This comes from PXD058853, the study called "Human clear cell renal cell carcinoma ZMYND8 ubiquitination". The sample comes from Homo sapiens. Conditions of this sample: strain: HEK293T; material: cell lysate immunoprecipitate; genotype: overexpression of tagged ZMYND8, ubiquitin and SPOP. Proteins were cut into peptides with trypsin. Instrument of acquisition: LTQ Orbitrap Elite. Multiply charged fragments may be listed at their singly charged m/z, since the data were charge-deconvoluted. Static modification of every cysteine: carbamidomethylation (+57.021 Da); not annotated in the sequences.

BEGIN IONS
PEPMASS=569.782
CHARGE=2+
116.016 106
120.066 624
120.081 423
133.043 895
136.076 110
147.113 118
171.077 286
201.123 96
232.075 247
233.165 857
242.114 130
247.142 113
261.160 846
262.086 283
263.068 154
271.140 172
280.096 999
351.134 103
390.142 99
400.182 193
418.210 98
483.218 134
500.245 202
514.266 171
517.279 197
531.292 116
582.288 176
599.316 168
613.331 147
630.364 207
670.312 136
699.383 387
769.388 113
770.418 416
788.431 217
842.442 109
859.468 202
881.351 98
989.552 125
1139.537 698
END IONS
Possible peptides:
- IFVGNVSAACT - very high, 99%
Modifications: only the fixed ones; Formula: C49H79N13O16S; Monoisotopic mass: 1137.5488 Da; Explained intensity: 69%; Residues the ladder does not order: I1-F2, V3-N5, S7-A8
Annotated peaks: 120.066 is y1, 280.096 is y2, 351.134 is y3, 261.160 is b2, 531.292 is b5, 630.364 is b6, 788.431 is b8, 859.468 is b9, 262.086 is y2-H2O, 514.266 is b5-NH3, 613.331 is b6-NH3, 699.383 is b7-H2O, 770.418 is b8-H2O, 842.442 is b9-NH3, 233.165 is a2, 232.075 is int(AC), 271.140 is int(VGN), 390.142 is int(SAAC), 418.210 is int(FVGN), 120.081 is imm. F, 133.043 is imm. C(cam)